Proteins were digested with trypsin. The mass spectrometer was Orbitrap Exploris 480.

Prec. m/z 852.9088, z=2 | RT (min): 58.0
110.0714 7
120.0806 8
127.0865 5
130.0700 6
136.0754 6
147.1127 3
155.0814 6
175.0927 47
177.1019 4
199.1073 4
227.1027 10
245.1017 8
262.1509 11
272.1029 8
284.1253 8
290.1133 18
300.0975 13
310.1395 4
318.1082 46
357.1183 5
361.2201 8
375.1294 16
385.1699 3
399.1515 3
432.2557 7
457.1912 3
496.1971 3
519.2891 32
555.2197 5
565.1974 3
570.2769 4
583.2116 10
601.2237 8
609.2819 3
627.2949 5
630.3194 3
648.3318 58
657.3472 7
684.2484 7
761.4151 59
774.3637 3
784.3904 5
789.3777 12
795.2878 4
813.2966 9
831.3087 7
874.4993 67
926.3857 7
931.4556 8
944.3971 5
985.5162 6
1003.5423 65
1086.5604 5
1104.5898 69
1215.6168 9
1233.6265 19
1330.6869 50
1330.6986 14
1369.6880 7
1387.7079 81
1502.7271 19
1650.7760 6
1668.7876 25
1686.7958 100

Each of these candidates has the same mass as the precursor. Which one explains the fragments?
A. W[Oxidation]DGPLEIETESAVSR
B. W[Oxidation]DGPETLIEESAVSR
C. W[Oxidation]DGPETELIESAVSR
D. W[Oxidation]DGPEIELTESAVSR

Answer: C
Matched b and y ions stand at 11 for A, 14 for B, 18 for C and 13 for D.

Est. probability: 90%
Peak annotations:
y13 1387.7079
y10 1104.5898
y8 874.4993
y9 1003.5423
y7 761.4151
y6 648.3318
y12 1330.6869
b2 318.1082
y5 519.2891
y14 1502.7271
y11 1233.6265
a2 290.1133
b3 375.1294
b2-18 300.0975
y2 262.1509
internal PE 227.1027
b5-18 583.2116
y11-18 1215.6168
internal GPE 284.1253
b5 601.2237
y3 361.2201
b7 831.3087
b8-18 926.3857
y13-18 1369.6880
y4 432.2557
internal GP 155.0814
b8 944.3971
b3-18 357.1183
internal GP-28 127.0865
internal PE-28 199.1073
internal PETEL 570.2769
internal GPET 385.1699
internal PETE 457.1912
y6-18 630.3194
internal DGPE 399.1515